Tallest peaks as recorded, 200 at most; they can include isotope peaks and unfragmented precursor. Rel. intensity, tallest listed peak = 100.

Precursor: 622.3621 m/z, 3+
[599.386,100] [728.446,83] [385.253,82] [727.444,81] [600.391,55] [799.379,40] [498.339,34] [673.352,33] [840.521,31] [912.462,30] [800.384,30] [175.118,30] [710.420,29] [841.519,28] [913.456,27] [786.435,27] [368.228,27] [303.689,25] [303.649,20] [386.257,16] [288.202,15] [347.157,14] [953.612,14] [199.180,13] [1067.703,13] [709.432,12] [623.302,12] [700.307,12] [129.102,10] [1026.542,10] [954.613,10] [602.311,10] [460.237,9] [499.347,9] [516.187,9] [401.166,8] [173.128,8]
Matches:
* LGLDDDAVLLLQTIPLR, probable, 85%
* LDLDADAVVLLQTIPLR, unlikely, 15%
Another sequence also explains some of the peaks.
Modified residues: none; Molecular formula: C84H145N21O26; Precursor error: -1.3 ppm; Cleavages seen: 10 of 16; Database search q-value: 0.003
Identified fragments for the first candidate: 175.118 y1; 288.202 y2; 368.228 y3-NH3; 385.253 y3; 386.257 y3 13C; 401.166 GLDD internal; 498.339 y4; 499.347 y4 13C; 599.386 y5; 600.391 y5 13C; 700.307 b7; 709.432 y6-H2O; 710.420 y6-NH3; 727.444 y6; 799.379 b8; 800.384 b8 13C; 840.521 y7; 841.519 y7 13C; 912.462 b9; 953.612 y8; 954.613 y8 13C

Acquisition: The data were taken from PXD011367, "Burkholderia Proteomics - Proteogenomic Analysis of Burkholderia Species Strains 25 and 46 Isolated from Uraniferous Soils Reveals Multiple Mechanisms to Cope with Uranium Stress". The sample was sourced from Burkholderia sp. H5.7(2011). Conditions of this sample: strain: SRS-46; genome: SAMN08567954; material: cells; treatment: untreated (no uranium); dose: 0 µM uranium; time: 1 day; medium: 4 M medium with 0.04% yeast extract. For digestion, trypsin was used. The mass spectrometer was Q Exactive.